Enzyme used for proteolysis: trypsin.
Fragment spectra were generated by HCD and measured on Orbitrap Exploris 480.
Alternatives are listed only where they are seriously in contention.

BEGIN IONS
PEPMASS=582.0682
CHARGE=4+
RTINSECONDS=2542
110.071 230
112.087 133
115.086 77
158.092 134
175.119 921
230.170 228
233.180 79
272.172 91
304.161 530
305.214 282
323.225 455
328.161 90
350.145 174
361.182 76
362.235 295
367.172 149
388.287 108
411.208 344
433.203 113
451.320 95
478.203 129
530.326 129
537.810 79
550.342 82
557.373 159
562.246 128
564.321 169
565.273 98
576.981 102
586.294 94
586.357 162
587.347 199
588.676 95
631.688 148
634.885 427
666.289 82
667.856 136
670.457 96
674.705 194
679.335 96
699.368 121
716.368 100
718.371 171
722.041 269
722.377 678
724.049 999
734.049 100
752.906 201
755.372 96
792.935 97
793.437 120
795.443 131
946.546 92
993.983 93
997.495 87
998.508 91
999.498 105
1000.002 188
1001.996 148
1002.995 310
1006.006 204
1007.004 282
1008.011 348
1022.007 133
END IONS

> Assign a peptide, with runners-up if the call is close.
(tmtpro)-LRLEEEQK(tmtpro)EEEER 0.99

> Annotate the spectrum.
| m/z | ion |
|---|---|
| 175.119 | y1 |
| 304.161 | y2 |
| 433.203 | y3 |
| 562.246 | y4 |
| 755.372 | y9(2+) |
| 537.810 | b6(2+) |
| 588.676 | b9(3+) |
| 631.688 | b10(3+) |
| 674.705 | b11(3+) |
| 158.092 | y1-NH3 |
| 557.373 | b2-NH3 |
| 670.457 | b3-NH3 |
| 112.087 | imm R-NH3 |
| 305.214 | cleaved tag |

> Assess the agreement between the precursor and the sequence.
Theory gives m/z 582.0690; the error is then -1.4 ppm.

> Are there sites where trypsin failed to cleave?
It contains 2, located after R2 and K8.

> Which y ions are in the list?
y1, y2, y3, y4 and y9.

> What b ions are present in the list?
b6, b9, b10 and b11.